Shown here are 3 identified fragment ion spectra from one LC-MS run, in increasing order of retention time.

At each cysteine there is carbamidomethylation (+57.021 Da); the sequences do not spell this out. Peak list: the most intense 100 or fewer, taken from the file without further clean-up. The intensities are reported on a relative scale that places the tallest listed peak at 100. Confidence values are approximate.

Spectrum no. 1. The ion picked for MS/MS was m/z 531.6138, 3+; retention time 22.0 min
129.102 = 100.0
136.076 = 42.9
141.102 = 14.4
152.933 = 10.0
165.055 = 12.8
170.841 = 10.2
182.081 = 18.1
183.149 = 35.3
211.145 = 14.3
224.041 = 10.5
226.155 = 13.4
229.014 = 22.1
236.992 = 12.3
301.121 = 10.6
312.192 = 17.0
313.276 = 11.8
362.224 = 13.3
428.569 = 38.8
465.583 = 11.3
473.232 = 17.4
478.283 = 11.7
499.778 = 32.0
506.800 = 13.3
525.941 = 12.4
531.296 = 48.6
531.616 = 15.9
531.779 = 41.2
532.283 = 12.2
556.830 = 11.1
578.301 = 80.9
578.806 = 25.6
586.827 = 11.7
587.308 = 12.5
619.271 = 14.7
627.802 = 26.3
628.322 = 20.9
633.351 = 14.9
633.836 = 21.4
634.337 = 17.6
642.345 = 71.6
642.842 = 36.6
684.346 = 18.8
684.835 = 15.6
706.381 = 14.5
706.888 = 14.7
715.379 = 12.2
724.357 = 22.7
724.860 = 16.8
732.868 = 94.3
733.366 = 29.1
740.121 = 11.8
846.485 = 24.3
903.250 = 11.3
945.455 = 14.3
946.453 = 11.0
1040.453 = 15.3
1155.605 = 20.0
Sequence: KPITIGRHAHGDQY
Reliability: 90%
Peak assignments: 732.87 (y13 2+) | 642.35 (b12 2+) | 136.08 (Imm-Y) | 642.84 (b12 2+ isotope) | 733.37 (y13 2+ isotope) | 627.80 (y11 2+) | 724.36 (y13-NH3 2+) | 633.84 (b12-NH3 2+) | 684.35 (y12 2+) | 182.08 (y1) | 634.34 (b12-NH3 2+ isotope) | 312.19 (internal PIT) | 724.86 (y13-NH3 2+ isotope) | 531.62 (precursor 3+) | 1040.45 (y9) | 633.35 (b12-H2O 2+) | 706.89 (b13 2+ isotope) | 706.38 (b13 2+) | 226.16 (b2) | 525.94 (precursor-NH3 3+) | 301.12 (y5-H2O 2+)

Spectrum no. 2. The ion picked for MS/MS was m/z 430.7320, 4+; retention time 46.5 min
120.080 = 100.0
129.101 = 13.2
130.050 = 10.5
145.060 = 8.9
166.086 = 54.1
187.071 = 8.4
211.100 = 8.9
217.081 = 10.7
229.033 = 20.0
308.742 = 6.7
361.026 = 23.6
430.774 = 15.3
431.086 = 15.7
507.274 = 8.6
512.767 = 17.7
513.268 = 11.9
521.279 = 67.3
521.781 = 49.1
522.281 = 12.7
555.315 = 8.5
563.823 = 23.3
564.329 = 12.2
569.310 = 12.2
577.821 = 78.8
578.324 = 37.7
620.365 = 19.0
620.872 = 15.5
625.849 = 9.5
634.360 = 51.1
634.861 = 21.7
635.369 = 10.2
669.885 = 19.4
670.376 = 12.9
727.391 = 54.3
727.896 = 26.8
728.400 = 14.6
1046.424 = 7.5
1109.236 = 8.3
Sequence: KRTNQRGAEILADTF
Reliability: 90%
Peak assignments: 120.08 (Imm-F) | 577.82 (b10 2+) | 521.28 (b9 2+) | 727.39 (b13 2+) | 166.09 (y1) | 634.36 (b11 2+) | 521.78 (b9 2+ isotope) | 578.32 (b10 2+ isotope) | 727.90 (b13 2+ isotope) | 634.86 (b11 2+ isotope) | 669.89 (b12 2+) | 512.77 (b9-NH3 2+) | 728.40 (b13 2+ 2nd isotope) | 522.28 (b9 2+ 2nd isotope) | 569.31 (b10-NH3 2+) | 513.27 (b9-NH3 2+ isotope) | 217.08 (internal DT) | 635.37 (b11 2+ 2nd isotope) | 625.85 (b11-NH3 2+) | 187.07 (internal AD)

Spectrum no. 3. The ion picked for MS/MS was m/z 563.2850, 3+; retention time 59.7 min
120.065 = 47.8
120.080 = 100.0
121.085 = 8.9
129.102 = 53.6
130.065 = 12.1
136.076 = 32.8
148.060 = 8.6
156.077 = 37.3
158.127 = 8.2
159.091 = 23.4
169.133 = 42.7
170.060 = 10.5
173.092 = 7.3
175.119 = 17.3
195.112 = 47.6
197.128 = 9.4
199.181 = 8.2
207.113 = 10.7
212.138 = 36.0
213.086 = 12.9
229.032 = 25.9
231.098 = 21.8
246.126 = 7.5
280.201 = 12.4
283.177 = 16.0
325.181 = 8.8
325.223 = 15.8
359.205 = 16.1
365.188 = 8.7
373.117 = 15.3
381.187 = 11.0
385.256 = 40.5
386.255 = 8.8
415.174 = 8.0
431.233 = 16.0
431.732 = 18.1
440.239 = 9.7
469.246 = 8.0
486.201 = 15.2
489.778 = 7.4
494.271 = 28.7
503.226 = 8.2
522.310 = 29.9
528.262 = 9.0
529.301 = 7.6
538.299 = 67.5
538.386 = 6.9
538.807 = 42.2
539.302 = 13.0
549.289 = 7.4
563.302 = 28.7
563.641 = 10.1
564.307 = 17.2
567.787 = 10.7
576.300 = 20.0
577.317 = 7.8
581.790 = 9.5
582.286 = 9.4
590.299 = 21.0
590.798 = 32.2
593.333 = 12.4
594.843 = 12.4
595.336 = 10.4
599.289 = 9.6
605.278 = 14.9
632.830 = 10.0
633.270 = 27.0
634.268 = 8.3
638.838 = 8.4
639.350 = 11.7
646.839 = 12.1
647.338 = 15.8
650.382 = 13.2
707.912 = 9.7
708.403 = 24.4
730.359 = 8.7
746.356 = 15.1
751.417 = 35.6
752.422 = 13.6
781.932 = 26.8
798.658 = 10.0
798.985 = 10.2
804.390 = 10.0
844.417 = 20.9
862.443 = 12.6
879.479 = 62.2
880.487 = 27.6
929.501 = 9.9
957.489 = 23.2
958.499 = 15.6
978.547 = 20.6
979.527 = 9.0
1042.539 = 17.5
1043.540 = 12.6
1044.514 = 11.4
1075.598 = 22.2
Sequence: KDHLVTAYNHLFET
Reliability: 99%
Peak assignments: 120.08 (Imm-F) | 120.07 (y1) | 136.08 (Imm-Y) | 494.27 (b4) | 231.10 (y2-H2O) | 590.30 (b10 2+) | 1042.54 (b9) | 647.34 (b11 2+ isotope) | 1043.54 (b9 isotope) | 593.33 (b5) | 646.84 (b11 2+) | 381.19 (b3) | 581.79 (b10-NH3 2+) | 121.09 (Imm-F isotope)

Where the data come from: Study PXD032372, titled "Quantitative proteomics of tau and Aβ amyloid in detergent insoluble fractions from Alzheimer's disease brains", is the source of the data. The sample was taken from Homo sapiens. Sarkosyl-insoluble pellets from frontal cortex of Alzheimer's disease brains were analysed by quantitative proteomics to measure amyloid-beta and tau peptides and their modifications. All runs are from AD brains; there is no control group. 1% sarkosyl extraction of frontal cortex, 100,000g pellet, trypsin or Lys-N digestion, stable isotope labelled standards, label-free LC-MS/MS on Orbitrap. Experimental condition: material: frontal cortex; clinical group: Alzheimer's disease. Digested with Lys-N. The peptide ions were fragmented by HCD; the mass spectrometer was Orbitrap Eclipse.